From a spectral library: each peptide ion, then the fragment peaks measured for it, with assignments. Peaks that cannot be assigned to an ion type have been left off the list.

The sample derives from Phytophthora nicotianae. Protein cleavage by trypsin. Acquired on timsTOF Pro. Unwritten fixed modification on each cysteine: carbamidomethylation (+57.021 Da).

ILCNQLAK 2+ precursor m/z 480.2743
275.0810,"12" = int CN
356.1970,"15" = int NQL
387.2120,"18" = b3
403.1430,"54" = int CNQ
516.2260,"63" = int LCNQ
573.3370,"132" = y5
629.3100,"56" = b5
716.3420,"87" = y6-NH3
733.3690,"999" = y6
829.4290,"42" = y7-NH3
846.4530,"668" = y7
Estimated confidence: 0.99

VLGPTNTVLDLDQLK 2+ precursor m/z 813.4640
582.3270,"18" = b6
616.3740,"16" = y5
666.3440,"12" = b7-NH3
669.8630,"20" = y12-H2O(2+)
683.3830,"15" = b7
698.3690,"21" = y13-H2O(2+)
731.3960,"56" = y6
782.4410,"21" = b8
844.4840,"102" = y7
943.5460,"50" = y8
1044.5909,"23" = y9
1158.6350,"38" = y10
1356.7340,"152" = y12
1396.7330,"21" = y13-NH3
1413.7710,"381" = y13
1526.8540,"91" = y14
1625.9100,"999" = prec
Estimated confidence: 0.99

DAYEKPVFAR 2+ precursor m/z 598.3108
350.1370,"10" = b3
479.1790,"23" = b4
589.3490,"357" = y5
717.4430,"119" = y6
803.4020,"10" = b7
846.4910,"122" = y7
1009.5470,"118" = y8
1195.6169,"999" = prec
Estimated confidence: 0.99